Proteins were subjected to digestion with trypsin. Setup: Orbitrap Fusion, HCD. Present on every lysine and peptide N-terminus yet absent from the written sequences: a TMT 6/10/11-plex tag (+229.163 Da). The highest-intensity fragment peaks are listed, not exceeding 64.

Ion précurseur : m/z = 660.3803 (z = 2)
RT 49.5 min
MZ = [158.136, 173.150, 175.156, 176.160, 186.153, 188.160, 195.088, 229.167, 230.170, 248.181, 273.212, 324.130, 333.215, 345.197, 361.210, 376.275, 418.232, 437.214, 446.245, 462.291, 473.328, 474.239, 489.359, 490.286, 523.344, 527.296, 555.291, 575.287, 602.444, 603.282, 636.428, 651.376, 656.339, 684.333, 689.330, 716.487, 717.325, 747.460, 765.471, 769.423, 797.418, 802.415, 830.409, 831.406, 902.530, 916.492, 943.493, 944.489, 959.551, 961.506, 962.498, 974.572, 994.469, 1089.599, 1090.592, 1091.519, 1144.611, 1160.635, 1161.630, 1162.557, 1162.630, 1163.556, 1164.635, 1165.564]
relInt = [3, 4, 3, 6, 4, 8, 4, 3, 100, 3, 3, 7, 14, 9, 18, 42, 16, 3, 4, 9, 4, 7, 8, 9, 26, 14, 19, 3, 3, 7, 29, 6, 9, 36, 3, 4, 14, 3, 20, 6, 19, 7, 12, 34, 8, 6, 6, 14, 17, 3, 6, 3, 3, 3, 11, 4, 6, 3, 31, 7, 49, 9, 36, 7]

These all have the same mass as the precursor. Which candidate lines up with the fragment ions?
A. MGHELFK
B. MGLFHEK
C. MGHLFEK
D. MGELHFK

A fits best. Matches among the b and y ions: 12 for A, 6 for B, 8 for C and 8 for D.

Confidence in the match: 0.99
Assigned peaks: 376.28 [y1]; 523.34 [y2]; 636.43 [y3]; 765.47 [y4]; 902.53 [y5]; 959.55 [y6]; 361.21 [b1]; 418.23 [b2]; 555.29 [b3]; 684.33 [b4]; 797.42 [b5]; 944.49 [b6]; 747.46 [y4-H2O]; 333.22 [a1]; 527.30 [a3]; 656.34 [a4]; 769.42 [a5]; 916.49 [a6]; 651.38 [p-H2O(2+)]; 324.13 [int(GHE)]; 437.21 [int(GHEL)]; 230.17 [intact tag]